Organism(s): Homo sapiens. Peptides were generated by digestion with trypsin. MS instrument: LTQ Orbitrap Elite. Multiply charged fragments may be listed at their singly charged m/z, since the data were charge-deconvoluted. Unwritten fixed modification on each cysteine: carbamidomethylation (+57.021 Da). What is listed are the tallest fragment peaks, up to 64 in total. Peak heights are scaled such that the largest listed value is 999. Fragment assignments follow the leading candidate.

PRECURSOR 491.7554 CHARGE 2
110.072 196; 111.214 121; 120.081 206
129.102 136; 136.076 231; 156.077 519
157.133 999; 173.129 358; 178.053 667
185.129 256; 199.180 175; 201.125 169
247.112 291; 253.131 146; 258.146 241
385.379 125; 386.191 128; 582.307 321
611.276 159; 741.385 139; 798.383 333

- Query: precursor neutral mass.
  Applying (m/z − 1.00728) × 2 yields 981.496 Da.

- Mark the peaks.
  156.08 (y1 +H), 386.19 (y3 +MV), 582.31 (y5 +PV), 798.38 (y7 +DT), 185.13 (b2 +AL), 157.13 (a2), 110.07 (H immonium)

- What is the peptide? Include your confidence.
  ALDTPVMVH
Estimated confidence: very high